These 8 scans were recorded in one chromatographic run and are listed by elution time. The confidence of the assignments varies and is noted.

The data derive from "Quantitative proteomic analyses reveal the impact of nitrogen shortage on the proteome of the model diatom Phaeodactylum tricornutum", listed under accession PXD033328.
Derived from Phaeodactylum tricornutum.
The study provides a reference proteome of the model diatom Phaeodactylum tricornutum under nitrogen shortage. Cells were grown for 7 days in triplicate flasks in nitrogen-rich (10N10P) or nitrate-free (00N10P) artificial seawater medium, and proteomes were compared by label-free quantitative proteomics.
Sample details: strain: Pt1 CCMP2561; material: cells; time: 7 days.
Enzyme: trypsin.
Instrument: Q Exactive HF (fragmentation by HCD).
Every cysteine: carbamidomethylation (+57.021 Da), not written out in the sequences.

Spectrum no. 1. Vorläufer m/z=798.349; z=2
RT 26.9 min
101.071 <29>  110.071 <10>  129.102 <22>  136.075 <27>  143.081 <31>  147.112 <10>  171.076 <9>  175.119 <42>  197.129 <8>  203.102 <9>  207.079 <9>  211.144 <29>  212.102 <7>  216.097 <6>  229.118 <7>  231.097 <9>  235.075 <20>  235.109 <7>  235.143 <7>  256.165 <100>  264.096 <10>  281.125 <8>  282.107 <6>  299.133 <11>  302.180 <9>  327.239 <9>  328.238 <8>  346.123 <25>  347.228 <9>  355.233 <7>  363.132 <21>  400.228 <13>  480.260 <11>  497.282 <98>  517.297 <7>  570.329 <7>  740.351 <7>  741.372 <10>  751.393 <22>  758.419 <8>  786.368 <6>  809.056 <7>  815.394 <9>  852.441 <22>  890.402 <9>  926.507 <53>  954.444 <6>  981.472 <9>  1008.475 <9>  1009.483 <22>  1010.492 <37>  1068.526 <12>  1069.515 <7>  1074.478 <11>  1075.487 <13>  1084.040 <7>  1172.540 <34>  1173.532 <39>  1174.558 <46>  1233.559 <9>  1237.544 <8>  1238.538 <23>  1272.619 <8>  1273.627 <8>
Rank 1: M[+15.9949]SQTSETSFSM[+15.9949]SLK (prob. 0.90)
Cleavages seen: 5 of 13
Protein: Alanine glyoxylate aminotransferase (PHATRDRAFT_49601, B7GB64)
Observed mass: 1594.683 Da
Interpreted peaks:
ion	m/z
immonium Q	101.071
y1-H2O	129.102
y1	147.112
b2-CH4SO	171.076
a2	207.079
b2	235.075
b3-CH4SO	299.133
y3	347.228
b3	363.132
y5-CH4SO	517.297
y7-CH4SO	751.393
y7	815.394
y8-CH4SO	852.441
y11	1233.559

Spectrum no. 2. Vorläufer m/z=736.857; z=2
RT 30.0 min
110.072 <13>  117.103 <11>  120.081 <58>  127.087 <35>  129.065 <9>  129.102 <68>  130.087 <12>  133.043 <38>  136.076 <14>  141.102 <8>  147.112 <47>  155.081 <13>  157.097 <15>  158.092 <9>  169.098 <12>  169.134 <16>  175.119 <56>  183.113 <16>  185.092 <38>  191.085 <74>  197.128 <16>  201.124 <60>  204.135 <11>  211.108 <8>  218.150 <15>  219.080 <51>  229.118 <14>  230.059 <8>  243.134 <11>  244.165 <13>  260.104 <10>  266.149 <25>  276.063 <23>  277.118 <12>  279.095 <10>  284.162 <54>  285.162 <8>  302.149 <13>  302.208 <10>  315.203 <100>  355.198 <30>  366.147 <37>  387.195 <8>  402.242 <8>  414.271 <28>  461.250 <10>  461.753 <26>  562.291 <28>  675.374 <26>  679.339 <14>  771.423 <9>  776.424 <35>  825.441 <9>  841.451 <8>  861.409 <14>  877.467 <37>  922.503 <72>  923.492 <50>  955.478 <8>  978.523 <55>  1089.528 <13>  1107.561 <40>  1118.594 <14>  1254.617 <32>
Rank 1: M[+15.9949]AFETTTITTGQR (prob. 0.99)
Cleavages seen: 9 of 12
Protein: Uncharacterized protein (PTTT1_LOCUS260, A0A8J9WZ15)
Observed mass: 1471.699 Da
Interpreted peaks:
ion	m/z
immonium F	120.081
b2-CH4SO	155.081
y1-NH3	158.092
y1	175.119
a2	191.085
b2	219.080
b3-CH4SO	302.149
b3	366.147
y4	461.250
y5	562.291
y6	675.374
y7	776.424
y8	877.467
y9	978.523
y10	1107.561
y11	1254.617

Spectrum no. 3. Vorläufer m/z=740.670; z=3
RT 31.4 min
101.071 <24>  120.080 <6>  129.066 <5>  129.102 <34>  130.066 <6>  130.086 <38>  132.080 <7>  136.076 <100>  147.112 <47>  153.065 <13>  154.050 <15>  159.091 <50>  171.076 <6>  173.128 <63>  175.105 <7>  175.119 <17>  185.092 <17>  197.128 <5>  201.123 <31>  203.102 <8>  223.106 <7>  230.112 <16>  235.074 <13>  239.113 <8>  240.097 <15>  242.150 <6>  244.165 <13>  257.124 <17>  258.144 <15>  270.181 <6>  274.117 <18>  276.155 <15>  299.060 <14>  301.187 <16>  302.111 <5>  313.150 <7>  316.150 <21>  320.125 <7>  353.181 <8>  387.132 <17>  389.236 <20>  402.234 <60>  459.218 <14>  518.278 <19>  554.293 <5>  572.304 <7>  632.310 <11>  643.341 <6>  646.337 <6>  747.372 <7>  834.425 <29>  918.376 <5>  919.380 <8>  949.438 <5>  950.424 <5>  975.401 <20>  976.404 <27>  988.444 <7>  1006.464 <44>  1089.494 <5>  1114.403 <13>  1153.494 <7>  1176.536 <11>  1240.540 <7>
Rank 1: TTQQLASSYSM[+15.9949]GDSTQELEK (prob. 0.99)
Cleavages seen: 14 of 19
Protein: EH domain-containing protein (PTTT1_LOCUS121, A0A8J9RY42)
Observed mass: 2218.988 Da
Interpreted peaks:
ion	m/z
immonium Q	101.071
y1-H2O	129.102
y2-NH3²⁺	130.066
y1-NH3	130.086
immonium Y	136.076
y1	147.112
a2	175.105
b2-H2O	185.092
b2	203.102
TQ internal	230.112
SM[+15.9949] internal	235.074
QL internal	242.150
QQ internal	257.124
y2-H2O	258.144
y2	276.155
b3-H2O	313.150
y3	389.236
b4	459.218
y4	518.278
b5-H2O	554.293
b5	572.304
b6	643.341
y5	646.337
y7	834.425
y8	949.438
y9-H2O	988.444
y9	1006.464
y10-CH4SO	1089.494
y10	1153.494
y11-CH4SO	1176.536
y11	1240.540

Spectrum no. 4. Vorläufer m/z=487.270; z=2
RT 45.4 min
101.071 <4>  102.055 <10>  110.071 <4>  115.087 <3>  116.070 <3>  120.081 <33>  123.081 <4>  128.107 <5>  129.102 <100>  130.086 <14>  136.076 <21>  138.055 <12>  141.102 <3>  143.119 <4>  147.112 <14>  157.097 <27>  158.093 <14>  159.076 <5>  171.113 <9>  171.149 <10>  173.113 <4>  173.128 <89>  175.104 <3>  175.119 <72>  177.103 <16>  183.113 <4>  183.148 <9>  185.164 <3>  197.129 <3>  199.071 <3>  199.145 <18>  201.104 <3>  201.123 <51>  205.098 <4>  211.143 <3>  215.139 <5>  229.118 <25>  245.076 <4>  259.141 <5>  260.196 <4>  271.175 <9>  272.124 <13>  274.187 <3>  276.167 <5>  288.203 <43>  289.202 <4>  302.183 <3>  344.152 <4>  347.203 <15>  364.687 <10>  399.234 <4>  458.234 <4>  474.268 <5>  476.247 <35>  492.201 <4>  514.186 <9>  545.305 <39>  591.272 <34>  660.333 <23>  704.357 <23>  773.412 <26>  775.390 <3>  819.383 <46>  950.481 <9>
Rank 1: SLLDAGEIR (prob. 0.99)
Cleavages seen: 6 of 8
Protein: Secreted protein (PHATRDRAFT_34157, B7FUW4)
Observed mass: 972.525 Da
Interpreted peaks:
ion	m/z
immonium E	102.055
y1-NH3	158.093
a2	173.128
y1	175.119
b2-H2O	183.113
b2	201.123
y2-NH3	271.175
y2	288.203
y3-H2O	399.234
y4	474.268
y5	545.305
y6	660.333
y7	773.412

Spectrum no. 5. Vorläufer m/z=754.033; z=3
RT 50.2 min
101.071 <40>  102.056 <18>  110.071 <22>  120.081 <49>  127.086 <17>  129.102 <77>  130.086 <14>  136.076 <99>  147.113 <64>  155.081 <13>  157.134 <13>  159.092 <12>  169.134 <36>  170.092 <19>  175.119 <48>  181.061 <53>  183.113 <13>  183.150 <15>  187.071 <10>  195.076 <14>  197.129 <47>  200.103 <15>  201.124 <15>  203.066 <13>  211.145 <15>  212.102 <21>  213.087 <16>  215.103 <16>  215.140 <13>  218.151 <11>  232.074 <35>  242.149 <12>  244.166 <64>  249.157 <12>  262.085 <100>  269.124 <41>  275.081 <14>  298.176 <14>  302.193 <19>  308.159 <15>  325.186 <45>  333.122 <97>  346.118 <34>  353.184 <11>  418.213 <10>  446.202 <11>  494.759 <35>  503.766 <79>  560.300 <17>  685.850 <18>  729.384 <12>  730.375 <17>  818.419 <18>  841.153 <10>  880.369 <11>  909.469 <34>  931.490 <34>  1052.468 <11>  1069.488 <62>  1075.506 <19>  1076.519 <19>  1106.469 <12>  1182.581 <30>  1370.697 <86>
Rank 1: NM[+15.9949]AIACNVPVVAGSHDAFATAK (prob. 0.90)
Cleavages seen: 7 of 21
Protein: pyruvate carboxylase (PYC1, B7GBG1)
Observed mass: 2259.077 Da
Interpreted peaks:
ion	m/z
immonium H	110.071
immonium F	120.081
y1-H2O	129.102
y1-NH3	130.086
y1	147.113
y2-NH3	201.124
y2	218.151
b2	262.085
b3-CH4SO	269.124
b3	333.122
ACN internal	346.118
y7-H2O²⁺	353.184
a4	418.213
b4	446.202
y14²⁺	685.850
b10-NH3	1069.488
y11	1075.506
y11 isotope	1076.519
y14	1370.697

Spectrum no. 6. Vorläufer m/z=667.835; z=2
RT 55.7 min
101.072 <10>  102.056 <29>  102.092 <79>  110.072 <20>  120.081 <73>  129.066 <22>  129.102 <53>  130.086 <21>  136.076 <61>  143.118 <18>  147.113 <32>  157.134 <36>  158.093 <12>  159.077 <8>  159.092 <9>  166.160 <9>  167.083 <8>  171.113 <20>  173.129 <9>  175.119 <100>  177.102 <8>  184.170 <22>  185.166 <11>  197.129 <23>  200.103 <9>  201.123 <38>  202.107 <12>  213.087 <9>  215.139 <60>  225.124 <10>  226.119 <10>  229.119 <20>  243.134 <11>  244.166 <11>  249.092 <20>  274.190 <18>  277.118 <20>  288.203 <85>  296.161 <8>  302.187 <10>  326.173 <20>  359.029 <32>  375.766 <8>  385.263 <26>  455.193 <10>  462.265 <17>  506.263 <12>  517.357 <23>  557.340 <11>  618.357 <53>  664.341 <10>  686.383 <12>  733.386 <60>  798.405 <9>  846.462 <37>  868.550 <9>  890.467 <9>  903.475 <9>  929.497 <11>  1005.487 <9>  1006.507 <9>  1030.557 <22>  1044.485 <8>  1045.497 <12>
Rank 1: ESLDGFEATPIR (prob. 0.80); or ELSDGFEATPIR (prob. 0.15)
The order of two neighbouring residues is in doubt.
Observed mass: 1333.655 Da
Interpreted peaks for the leading candidate:
ion	m/z
a1	102.056
immonium F	120.081
y1-NH3	158.093
y1	175.119
y2	288.203
y3	385.263
y5	557.340
y6	686.383
y8	890.467
y9	1005.487

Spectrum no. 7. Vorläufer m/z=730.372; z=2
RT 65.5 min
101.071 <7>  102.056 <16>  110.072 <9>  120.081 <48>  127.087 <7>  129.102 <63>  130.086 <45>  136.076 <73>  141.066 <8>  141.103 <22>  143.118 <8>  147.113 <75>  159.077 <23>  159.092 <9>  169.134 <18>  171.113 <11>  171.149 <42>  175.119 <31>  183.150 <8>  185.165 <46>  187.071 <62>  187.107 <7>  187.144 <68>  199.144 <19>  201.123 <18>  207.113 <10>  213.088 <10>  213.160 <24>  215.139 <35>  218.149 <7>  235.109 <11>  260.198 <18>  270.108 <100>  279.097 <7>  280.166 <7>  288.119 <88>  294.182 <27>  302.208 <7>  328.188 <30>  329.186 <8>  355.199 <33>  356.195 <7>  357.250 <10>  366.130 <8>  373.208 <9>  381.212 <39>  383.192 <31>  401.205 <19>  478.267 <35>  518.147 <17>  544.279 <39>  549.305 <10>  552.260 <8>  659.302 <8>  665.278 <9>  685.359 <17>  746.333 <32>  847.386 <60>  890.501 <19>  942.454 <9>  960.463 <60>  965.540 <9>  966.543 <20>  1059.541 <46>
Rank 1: GETIVLTSDYSFK (prob. 0.99)
Cleavages seen: 11 of 12
Protein: Pyruvate kinase (PK2, Q2TSW9)
Observed mass: 1458.729 Da
Interpreted peaks:
ion	m/z
immonium E	102.056
immonium F	120.081
y1-H2O	129.102
y1-NH3	130.086
immonium Y	136.076
y1	147.113
a2	159.077
IV-CO internal	185.165
b2	187.071
TI-CO internal	187.144
SF-CO internal	207.113
IV internal	213.160
TI internal	215.139
SF internal	235.109
b3-H2O	270.108
DY internal	279.097
b3	288.119
y2	294.182
SDY internal	366.130
a4	373.208
y3	381.212
b4-H2O	383.192
b4	401.205
y4	544.279
y5	659.302
y6	746.333
y7	847.386
y8-H2O	942.454
y8	960.463
y9	1059.541

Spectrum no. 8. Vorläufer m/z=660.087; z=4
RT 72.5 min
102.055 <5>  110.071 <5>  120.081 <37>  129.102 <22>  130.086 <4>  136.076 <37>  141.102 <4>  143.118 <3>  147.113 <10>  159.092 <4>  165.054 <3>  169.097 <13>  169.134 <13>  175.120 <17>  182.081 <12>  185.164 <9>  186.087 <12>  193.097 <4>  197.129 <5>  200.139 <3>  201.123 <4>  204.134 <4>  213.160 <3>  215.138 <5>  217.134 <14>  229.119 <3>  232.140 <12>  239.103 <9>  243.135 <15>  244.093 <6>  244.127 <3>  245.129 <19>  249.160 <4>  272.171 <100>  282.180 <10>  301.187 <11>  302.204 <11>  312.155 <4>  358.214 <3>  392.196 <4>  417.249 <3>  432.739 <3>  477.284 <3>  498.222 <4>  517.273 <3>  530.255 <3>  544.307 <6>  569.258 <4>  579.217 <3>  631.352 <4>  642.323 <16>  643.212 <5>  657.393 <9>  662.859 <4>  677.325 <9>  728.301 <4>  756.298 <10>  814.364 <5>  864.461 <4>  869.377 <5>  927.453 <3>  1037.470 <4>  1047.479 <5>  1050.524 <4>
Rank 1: GEM[+15.9949]GHDIIPALYPVDGEAVIDKPGK (prob. 0.90)
Cleavages seen: 10 of 24
Protein: Isochorismatase-like domain-containing protein (PTTT1_LOCUS8311, A0A8J9X1Y0)
Observed mass: 2636.319 Da
Interpreted peaks:
ion	m/z
immonium E	102.055
immonium H	110.071
y1-H2O	129.102
y1-NH3	130.086
immonium Y	136.076
y1	147.113
y2	204.134
y3	301.187
y5	544.307
b6-CH4SO	579.217
b6	643.212
y6	657.393
y13²⁺	662.859
a7	728.301
b7	756.298
b8	869.377
b10	1037.470